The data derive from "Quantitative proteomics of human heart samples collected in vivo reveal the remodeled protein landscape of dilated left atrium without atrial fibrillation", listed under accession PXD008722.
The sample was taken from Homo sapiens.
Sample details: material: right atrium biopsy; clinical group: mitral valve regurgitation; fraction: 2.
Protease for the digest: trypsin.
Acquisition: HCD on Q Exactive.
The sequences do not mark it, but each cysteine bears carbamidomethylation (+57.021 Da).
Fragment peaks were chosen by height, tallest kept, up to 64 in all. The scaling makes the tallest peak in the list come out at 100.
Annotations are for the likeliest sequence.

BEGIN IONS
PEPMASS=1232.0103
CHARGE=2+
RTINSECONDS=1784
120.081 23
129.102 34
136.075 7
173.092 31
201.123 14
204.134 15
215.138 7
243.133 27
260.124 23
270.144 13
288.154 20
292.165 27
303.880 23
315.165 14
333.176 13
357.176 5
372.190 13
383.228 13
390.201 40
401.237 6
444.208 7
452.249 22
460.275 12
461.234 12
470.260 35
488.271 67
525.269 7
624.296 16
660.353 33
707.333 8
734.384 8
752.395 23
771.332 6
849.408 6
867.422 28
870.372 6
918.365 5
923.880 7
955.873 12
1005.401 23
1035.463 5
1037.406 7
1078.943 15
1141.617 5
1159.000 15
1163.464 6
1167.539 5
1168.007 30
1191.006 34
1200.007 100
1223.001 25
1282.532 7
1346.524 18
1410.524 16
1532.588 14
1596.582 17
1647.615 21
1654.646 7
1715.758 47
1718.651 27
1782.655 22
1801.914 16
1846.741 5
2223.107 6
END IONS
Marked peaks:
mz,ion
204.134,y2 +GK
333.176,y3 +E
461.234,y4 +Q
624.296,y5 +Y
771.332,y6 +M(+15.99)
918.365,y7 +M(+15.99)
1005.401,y8 +S
1163.464,y10 +SA
1410.524,y12 +SC
1596.582,y14 +GE
1782.655,y16 +AD
955.873,y17(2+) +K
1037.406,y18(2+) +Y
243.133,b2 +EL
390.201,b3 +F
752.395,b6 +YKA
867.422,b7 +D
129.102,y1-18
315.165,y3-18
444.208,y4-17
707.333,y6-64
1346.524,y12-64
1532.588,y14-64
1647.615,y15-64
1718.651,y16-64
1846.741,y17-64
923.880,y17-64(2+)
372.190,b3-18
734.384,b6-18
849.408,b7-18
1282.532,b11-18
215.138,a2
1200.007,prec-64(2+)
1223.001,prec-18(2+)
120.081,imm(F)
136.075,imm(Y)
Proposed peptide: ELFYKADGESCSASM(+15.99)M(+15.99)YQEGK
Probability: 0.99
Mods: oxidation on M15 and oxidation on M16; Monoisotopic mass: 2462.0076 Da; Precursor mass error: -0.6 ppm; Intensity explained: 54%; Cleavages seen: 15 of 20; Measured neutral mass: 2462.006 Da